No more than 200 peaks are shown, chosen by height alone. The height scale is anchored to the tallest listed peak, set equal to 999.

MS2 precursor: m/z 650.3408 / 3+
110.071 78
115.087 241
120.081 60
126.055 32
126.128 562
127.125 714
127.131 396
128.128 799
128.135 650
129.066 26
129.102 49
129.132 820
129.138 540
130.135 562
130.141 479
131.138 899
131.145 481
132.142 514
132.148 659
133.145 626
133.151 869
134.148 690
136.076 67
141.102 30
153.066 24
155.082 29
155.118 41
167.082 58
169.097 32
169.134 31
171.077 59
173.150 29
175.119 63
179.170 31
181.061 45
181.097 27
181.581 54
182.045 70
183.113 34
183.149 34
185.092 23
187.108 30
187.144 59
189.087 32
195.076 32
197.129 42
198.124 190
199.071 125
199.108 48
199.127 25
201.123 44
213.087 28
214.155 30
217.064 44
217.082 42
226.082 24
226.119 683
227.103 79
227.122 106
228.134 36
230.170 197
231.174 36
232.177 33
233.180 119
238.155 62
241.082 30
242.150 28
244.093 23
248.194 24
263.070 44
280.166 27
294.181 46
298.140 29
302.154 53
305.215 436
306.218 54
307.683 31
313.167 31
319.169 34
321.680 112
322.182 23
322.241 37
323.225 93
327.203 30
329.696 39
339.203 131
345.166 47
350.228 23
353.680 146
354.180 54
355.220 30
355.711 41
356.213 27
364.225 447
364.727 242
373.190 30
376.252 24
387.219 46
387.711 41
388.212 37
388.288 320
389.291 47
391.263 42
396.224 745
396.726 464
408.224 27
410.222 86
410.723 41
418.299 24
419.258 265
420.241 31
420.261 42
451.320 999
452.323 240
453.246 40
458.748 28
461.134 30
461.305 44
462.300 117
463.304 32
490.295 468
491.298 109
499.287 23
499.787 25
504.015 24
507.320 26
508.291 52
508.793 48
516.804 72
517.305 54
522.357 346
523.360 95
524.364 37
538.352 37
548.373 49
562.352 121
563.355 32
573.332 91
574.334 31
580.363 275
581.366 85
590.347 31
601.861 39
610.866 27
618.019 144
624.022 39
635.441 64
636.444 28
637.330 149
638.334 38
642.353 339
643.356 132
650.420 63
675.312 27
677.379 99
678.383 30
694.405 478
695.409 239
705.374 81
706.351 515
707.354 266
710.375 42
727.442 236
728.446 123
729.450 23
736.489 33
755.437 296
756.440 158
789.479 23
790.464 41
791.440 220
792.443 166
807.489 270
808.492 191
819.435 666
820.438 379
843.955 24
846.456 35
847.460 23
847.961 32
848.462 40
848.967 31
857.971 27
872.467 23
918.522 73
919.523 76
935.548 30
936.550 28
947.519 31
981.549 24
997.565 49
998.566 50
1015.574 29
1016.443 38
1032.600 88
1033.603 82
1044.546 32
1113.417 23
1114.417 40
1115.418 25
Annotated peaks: 451.320: y1, 580.363: y2, 694.405: y3, 807.489: y4, 935.548: y5, 1032.600: y6, 516.804: y6++, 419.258: b1, 490.295: b2, 637.330: b3, 562.352: y2-H2O, 677.379: y3-NH3, 789.479: y4-H2O, 790.464: y4-NH3, 918.522: y5-NH3, 1015.574: y6-NH3, 508.291: y6-NH3++, 573.332: b3-CH4SO, 706.351: b4-H3PO4, 819.435: b5-H3PO4, 1044.546: b7-H3PO4, 391.263: a1, 462.300: a2, 339.203: internal-LPQ, 453.246: internal-PQLN, 305.215: whole tag, 126.128: tag reporter, 127.125: tag reporter, 127.131: tag reporter, 128.128: tag reporter, 128.135: tag reporter, 129.132: tag reporter, 129.138: tag reporter, 130.135: tag reporter, 130.141: tag reporter, 131.138: tag reporter, 131.145: tag reporter, 132.142: tag reporter, 132.148: tag reporter, 133.145: tag reporter, 133.151: tag reporter, 134.148: tag reporter, 306.218: whole tag 13C, 420.261: b1 13C, 452.323: y1 13C, 463.304: a2 13C, 491.298: b2 13C, 508.793: y6-NH3++ 13C, 517.305: y6++ 13C, 563.355: y2-H2O 13C, 574.334: b3-CH4SO 13C, 581.366: y2 13C, 638.334: b3 13C, 678.383: y3-NH3 13C, 695.409: y3 13C, 707.354: b4-H3PO4 13C, 808.492: y4 13C, 820.438: b5-H3PO4 13C, 919.523: y5-NH3 13C, 936.550: y5 13C, 1033.603: y6 13C
Top hit: (+304.21)-NAM(+15.99)S(+79.97)LPQLNEK(+304.21)
Chance of being right: 0.99
Elemental formula: C68[13C]14H140N17[15N]4O28PS | Intensity explained: 62% | Protein: Cdc42 effector protein 4 (CDC42EP4, Q9H3Q1) | Location: 115-125 | Measured neutral mass: 1948.001 Da | Stretches of unproven order: S4-L5

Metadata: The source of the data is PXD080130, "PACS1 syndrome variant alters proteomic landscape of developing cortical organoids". The sample was sourced from Homo sapiens. Sample conditions: material: cortical organoids. Proteolytic enzyme: trypsin. The fragmentation method was HCD, and the measurements were made on Orbitrap Fusion Lumos.